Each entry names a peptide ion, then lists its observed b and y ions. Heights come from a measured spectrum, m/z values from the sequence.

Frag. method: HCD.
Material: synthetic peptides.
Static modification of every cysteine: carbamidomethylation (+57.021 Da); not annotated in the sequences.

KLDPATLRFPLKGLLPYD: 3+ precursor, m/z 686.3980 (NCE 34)
134.045 [5] y1
242.186 [9] b2
297.108 [28] y2
357.213 [42] b3
394.161 [100] y3
448.272 [3] b8++
507.245 [8] y4
521.806 [1] b9++
626.874 [3] b11++
690.922 [4] b12++
719.432 [5] b13++
739.435 [2] b7
775.974 [9] b14++
832.517 [21] b15++
850.990 [16] y15++
908.504 [7] y16++
965.046 [4] y17++
1252.741 [1] b11

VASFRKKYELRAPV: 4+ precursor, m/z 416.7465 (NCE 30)
118.086 [2] y1
171.113 [3] b2
215.139 [4] y2
424.237 [2] y7++
442.277 [3] y4
460.270 [3] b11+++
469.614 [2] y11+++
483.949 [4] b12+++
488.285 [2] y8++
498.624 [26] y12+++
516.300 [9] b13+++
522.303 [100] y13+++
555.361 [8] y5
630.383 [1] y10++
684.404 [8] y6
703.917 [5] y11++
747.433 [5] y12++
847.467 [7] y7

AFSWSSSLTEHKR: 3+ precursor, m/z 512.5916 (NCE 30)
175.119 [15] y1
219.113 [26] b2
303.214 [4] y2
306.145 [5] b3
335.685 [2] y5++
435.743 [8] y7++
440.273 [8] y3
479.259 [16] y8++
522.775 [53] y9++
569.315 [8] y4
615.815 [35] y10++
659.331 [100] y11++
670.363 [17] y5
732.865 [7] y12++
783.447 [8] y6
870.479 [11] y7
957.511 [13] y8
1044.543 [31] y9

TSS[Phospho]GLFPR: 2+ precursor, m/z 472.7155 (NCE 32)
175.119 [16] y1
189.087 [20] b2
266.666 [4] y4++
272.172 [54] y2
413.107 [1] b4
419.240 [100] y3
532.324 [18] y4
589.346 [48] y5
756.344 [11] y6
843.376 [1] y7

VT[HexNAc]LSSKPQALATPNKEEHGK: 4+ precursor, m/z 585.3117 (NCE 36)
147.113 [11] y1
204.134 [27] y2
341.193 [29] y3
469.738 [47] y8++
470.236 [39] y4
520.262 [17] y9++
578.976 [4] y16+++
599.278 [16] y5
607.987 [16] y17+++
645.681 [13] y18+++
727.373 [13] y6
760.397 [89] y14++
824.444 [13] y15++
841.416 [18] y7
867.960 [13] y16++
911.476 [44] y17++
938.469 [100] y8
968.018 [36] y18++
1039.517 [28] y9
1110.554 [32] y10
1223.638 [16] y11
1294.675 [10] y12
1519.786 [22] y14